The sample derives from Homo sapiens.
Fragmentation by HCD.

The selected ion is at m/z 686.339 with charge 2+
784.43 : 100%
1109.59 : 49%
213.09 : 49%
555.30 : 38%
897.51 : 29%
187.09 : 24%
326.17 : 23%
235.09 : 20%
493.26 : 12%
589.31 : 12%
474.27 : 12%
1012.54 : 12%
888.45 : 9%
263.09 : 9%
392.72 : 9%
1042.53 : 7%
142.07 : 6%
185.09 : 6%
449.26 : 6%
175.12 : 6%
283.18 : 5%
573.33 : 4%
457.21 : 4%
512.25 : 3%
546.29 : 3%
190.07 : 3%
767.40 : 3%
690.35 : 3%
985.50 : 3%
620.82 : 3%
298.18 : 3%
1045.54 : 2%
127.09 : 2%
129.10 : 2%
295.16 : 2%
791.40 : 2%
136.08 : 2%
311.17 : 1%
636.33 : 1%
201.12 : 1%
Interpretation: MMPDLPNVGLER (0.99)
Mods: none
Monoisotopic mass: 1370.6686 Da
From protein: Elongator complex protein 3 (ELP3, Q9H9T3)
Measured neutral mass: 1370.663 Da
Stretches of unproven order: P6-N7, G9-E11
Assigned peaks: y1 = 175.12; internal-PD-CO = 185.09; internal-PD = 213.09; a2 = 235.09; b2 = 263.09; internal-PDL = 326.17; y7++ = 392.72; y8++ = 449.26; internal-MPDL = 457.21; y4 = 474.27; y10-H2O++ = 546.29; y10++ = 555.30; y5 = 573.33; y11++ = 620.82; internal-PDLPNV = 636.33; y7-NH3 = 767.40; y7 = 784.43; y8 = 897.51; y9 = 1012.54; y10 = 1109.59